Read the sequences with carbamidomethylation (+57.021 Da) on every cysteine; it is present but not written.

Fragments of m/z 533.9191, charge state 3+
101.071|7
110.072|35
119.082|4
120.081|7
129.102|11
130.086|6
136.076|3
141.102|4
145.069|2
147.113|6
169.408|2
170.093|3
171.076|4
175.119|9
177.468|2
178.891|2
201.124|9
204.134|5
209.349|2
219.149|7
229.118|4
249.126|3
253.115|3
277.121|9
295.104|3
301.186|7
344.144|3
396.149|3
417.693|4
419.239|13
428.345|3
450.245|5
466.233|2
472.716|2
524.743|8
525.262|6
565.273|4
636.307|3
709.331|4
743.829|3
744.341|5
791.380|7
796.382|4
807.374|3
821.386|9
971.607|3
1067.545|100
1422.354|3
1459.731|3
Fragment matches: 147.113 -> y1 +K; 204.134 -> y2 +G; 301.186 -> y3 +P; 807.374 -> y8; 472.716 -> y9^2+ +H; 743.829 -> y14^2+; 229.118 -> b2 +ID; 344.144 -> b3 +D; 129.102 -> y1-18; 130.086 -> y1-17; 524.743 -> b10-17^2+; 201.124 -> a2; 450.245 -> int IQAH; 101.071 -> Q immonium; 110.072 -> H immonium
Likeliest peptide: IDDIQAHGTNM(+15.99)SPGK, probability 0.99
Molecular formula: C65H106N20O25S; Calculated monoisotopic mass: 1598.7359 Da; Precursor mass error: -0.2 ppm; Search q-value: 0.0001; From protein: Spectrin beta chain (sptbn2, A0AB32TRJ9); Location: 1544-1558; Taxon: Danio rerio; Order not fixed by the main ion series: I4-A6, G8-S12

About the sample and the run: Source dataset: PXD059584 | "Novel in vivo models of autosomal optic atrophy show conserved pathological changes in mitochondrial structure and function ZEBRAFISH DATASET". The sample derives from Danio rerio. 25 larval heads lysed in LYSE buffer with beads and sonication; iST kit (PreOmics) digestion; C18 nano-LC (Ultimate 3000 RSLCnano) on Q Exactive, HCD; MaxQuant label-free quantification. Experimental condition: material: larval heads. Digestion protease: trypsin. Measurements were performed with Q Exactive as the instrument. Processing: isotope clusters collapsed and converted to charge 1; other peaks left as measured.